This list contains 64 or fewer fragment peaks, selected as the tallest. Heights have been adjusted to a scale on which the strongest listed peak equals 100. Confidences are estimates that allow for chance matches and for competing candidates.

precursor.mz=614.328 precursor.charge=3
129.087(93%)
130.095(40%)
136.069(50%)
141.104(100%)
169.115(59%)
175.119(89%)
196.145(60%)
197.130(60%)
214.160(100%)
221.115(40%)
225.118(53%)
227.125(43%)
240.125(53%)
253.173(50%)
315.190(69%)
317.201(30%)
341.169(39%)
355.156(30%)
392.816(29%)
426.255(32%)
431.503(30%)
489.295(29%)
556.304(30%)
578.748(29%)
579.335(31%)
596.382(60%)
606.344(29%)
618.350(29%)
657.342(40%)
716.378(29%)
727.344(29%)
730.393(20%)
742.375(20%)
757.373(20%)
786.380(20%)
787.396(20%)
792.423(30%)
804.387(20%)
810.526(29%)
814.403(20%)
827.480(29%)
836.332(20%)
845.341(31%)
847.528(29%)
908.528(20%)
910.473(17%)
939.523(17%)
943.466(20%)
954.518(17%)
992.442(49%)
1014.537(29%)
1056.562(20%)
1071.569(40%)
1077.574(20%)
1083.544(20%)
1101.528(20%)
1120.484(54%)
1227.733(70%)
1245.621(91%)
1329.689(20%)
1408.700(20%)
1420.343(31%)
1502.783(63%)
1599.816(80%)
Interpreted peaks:
y1: 175.119
y14: 1599.816
y13: 1502.783
y5-H2O: 657.342
y3: 489.295
y12++: 716.378
y7-NH3: 943.466
y8-NH3: 1056.562
y6-H2O: 786.380
y6: 804.387
Sequence: QIPAADATLREGEWKR
Match confidence: 90%
Modifications: none
Intensity explained: 16%
Backbone bonds with an ion: 6 of 15
Observed mass: 1839.962 Da
Residues whose order the peaks leave open: Q1-I2, A5-R10, E11-E13, W14-K15

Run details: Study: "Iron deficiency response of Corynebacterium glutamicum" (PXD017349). In terms of species, the sample is from Corynebacterium glutamicum ATCC 13032. The sample: strain: ATCC 13032; genotype: wild type; material: cells; medium: glucose minimal medium; time: late exponential phase; treatment: regular iron; dose: 36 µM iron. Digestion enzyme: trypsin. The experiment used TripleTOF 6600 as its mass spectrometer.